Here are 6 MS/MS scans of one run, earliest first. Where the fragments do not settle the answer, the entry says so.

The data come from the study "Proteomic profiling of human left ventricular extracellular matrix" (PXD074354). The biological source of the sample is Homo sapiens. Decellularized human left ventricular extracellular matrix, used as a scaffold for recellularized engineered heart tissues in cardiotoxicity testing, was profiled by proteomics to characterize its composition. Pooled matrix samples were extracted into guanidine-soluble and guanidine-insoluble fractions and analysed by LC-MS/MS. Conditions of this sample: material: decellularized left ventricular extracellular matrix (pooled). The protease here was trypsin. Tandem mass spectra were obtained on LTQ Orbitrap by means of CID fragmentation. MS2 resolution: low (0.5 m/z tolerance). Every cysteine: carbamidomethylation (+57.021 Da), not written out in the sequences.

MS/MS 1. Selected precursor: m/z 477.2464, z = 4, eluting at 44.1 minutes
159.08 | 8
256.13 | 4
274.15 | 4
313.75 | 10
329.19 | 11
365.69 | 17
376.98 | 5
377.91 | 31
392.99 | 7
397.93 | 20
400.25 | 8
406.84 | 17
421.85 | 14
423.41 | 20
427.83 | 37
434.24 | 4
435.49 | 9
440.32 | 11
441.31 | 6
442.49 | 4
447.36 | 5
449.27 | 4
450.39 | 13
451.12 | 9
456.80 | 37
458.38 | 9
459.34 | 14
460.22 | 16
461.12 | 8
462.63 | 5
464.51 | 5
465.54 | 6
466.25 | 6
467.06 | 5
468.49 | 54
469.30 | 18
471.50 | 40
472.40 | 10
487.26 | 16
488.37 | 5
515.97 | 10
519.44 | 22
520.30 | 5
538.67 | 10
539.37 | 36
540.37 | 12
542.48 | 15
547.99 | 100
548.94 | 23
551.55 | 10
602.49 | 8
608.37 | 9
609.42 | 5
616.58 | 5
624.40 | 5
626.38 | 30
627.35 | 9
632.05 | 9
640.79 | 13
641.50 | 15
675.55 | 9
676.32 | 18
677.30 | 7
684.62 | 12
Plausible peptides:
* GETLQPEGQVGVPGDPGLR - 60%
* none of these - 40%
Observed mass: 1904.956 Da
Annotation:
a2: 159.08
y9++: 434.24
y11++: 547.99
b6-H2O: 608.37
b6-H2O M+1: 609.42
b6: 626.38
b6 M+1: 627.35
y13++: 640.79
b14++: 675.55

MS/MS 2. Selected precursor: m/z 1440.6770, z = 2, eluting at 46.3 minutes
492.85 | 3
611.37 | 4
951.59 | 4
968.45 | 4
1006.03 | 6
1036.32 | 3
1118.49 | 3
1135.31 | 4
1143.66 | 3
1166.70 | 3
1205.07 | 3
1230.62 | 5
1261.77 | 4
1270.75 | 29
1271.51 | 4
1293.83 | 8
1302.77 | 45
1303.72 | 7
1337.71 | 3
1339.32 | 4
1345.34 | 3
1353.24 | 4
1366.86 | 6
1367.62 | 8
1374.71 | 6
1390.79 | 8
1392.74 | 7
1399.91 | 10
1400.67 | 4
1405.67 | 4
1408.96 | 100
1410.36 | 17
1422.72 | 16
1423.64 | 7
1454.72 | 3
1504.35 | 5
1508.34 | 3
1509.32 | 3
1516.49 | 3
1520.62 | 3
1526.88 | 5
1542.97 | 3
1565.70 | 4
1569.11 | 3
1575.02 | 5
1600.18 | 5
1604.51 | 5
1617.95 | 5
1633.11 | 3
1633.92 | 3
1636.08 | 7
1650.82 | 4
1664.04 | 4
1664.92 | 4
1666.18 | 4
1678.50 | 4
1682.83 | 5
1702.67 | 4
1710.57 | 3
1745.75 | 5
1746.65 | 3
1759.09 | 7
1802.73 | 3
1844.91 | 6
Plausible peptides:
* FEPGQSYAGVVQYSHSQM(+15.99)QEHVSLR - 99%
Molecular formula: C125H186N36O41S
Bonds covered: 8 of 24
Source protein: Collagen alpha-1(VI) chain (COL6A1, P12109)
Species: Homo sapiens
Observed mass: 2879.339 Da
Residues the ladder does not order: F1-E2, P3-V10, Q12-Y13, Q17-E20, H21-R25
Annotation:
y5: 611.37
b11-NH3: 1118.49
y9: 1143.66
y10: 1230.62
y23-H2O++: 1293.83
y23++: 1302.77
y11: 1367.62
y12: 1454.72
b15: 1650.82
y14: 1745.75
y14 M+1: 1746.65
y15: 1844.91

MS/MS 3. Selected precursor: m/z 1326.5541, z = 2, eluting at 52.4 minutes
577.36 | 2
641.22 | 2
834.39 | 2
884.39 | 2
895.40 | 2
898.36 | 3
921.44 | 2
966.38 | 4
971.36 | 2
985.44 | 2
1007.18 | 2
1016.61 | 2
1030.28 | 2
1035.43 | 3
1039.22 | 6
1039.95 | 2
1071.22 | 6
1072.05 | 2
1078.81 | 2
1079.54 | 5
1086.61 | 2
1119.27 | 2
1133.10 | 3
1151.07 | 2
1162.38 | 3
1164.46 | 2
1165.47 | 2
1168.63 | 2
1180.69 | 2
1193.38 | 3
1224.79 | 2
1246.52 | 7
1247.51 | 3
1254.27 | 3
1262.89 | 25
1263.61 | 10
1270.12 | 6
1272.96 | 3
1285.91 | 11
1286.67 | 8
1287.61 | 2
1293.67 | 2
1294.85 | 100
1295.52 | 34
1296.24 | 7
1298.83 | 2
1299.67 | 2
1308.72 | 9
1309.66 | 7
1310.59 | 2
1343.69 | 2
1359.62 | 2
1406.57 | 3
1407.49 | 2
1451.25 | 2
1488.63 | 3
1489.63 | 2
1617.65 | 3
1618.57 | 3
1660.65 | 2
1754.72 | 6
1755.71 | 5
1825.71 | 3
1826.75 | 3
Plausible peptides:
* FGFCPM(+15.99)AAHEEICTTNEGVM(+15.99)YR - 90%
Molecular formula: C112H166N30O37S4
Bonds covered: 11 of 21
Source protein: Fibronectin (FN1, P02751)
Species: Homo sapiens
Observed mass: 2651.094 Da
Residues the ladder does not order: F1-F3, C4-A7, N16-E17, G18-R22
Annotation:
y5: 641.22
y7: 884.39
b8: 898.36
y8: 985.44
b9: 1035.43
y9: 1086.61
y19++: 1151.07
b10: 1164.46
y10: 1246.52
y10 M+1: 1247.51
y11: 1359.62
b12: 1406.57
b12 M+1: 1407.49
y12: 1488.63
y12 M+1: 1489.63
y13: 1617.65
y13 M+1: 1618.57
y14: 1754.72
y14 M+1: 1755.71
y15: 1825.71
y15 M+1: 1826.75

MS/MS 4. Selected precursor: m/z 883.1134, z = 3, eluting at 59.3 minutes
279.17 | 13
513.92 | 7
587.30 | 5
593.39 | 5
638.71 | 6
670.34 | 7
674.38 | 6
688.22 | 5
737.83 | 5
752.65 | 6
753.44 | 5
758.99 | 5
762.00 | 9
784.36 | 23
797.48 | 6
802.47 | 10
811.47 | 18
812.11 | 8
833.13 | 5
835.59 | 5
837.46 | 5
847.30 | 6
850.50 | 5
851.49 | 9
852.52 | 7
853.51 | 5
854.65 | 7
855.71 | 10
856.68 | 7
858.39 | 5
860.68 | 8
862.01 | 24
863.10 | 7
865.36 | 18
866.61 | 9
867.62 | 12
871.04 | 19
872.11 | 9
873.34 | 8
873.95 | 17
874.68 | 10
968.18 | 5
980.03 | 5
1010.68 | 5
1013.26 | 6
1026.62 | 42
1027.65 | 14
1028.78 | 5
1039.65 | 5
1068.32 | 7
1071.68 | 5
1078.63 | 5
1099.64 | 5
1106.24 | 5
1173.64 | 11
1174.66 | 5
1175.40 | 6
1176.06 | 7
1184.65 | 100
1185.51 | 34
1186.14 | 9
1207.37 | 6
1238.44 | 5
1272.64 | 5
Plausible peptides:
* (-17.03)-QVLLKEEHSDNVVM(+15.99)PPDQIIESK - 90%
Molecular formula: C115H187N29O40S
Bonds covered: 4 of 22
Source protein: Titin (TTN, Q8WZ42)
Species: Homo sapiens
Observed mass: 2646.318 Da
Residues the ladder does not order: Q1-L4, K5-V12, P15-K23
Annotation:
y10++: 587.30
b14-H2O++: 802.47
b14++: 811.47
y9: 1026.62
y9 M+1: 1027.65
y19++: 1106.24
y10: 1173.64
y10 M+1: 1174.66
y11: 1272.64

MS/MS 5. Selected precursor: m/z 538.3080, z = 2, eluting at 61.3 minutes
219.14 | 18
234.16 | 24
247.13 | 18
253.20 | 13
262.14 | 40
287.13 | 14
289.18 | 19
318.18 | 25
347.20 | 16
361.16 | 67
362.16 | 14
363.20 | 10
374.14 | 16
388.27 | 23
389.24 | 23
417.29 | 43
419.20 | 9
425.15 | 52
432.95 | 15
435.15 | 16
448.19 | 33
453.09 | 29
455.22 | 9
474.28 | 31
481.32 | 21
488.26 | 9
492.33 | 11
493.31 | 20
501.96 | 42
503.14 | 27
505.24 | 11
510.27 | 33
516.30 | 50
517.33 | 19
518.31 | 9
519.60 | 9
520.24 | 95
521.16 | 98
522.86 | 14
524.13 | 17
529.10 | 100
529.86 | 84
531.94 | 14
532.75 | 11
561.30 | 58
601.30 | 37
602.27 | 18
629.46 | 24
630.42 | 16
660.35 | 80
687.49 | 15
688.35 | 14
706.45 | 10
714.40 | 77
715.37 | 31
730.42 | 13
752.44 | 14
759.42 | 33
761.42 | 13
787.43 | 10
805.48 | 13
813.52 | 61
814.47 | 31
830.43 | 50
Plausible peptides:
* KCGQKLVSR - 55%
* NFVINVVNR isolated at M+1 - 20%
* none of these - 25%
Observed mass: 1074.601 Da
Annotation (top candidate):
y2: 262.14
b2: 289.18
a3: 318.18
y3: 361.16
y3 M+1: 362.16
y4: 474.28
parent-H2O++: 529.10
y6: 730.42
y7: 787.43

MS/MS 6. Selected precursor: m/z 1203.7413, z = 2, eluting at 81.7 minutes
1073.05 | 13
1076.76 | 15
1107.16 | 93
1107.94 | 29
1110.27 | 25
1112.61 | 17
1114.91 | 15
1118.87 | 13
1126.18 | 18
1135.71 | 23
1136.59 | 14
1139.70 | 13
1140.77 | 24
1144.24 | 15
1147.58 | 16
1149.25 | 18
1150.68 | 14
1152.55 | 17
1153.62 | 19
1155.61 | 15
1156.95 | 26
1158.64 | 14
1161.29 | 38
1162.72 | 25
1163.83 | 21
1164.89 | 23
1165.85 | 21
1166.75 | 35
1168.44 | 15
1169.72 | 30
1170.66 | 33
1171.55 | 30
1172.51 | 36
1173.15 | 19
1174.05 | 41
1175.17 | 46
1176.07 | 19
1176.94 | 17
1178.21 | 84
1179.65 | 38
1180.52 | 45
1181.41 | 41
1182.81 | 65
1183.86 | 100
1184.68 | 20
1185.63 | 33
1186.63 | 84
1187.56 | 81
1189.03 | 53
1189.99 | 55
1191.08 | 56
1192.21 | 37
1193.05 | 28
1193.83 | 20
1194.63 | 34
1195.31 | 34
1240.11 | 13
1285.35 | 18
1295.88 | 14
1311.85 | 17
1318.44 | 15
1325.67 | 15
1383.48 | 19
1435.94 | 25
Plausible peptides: unidentified
Observed mass: 2405.468 Da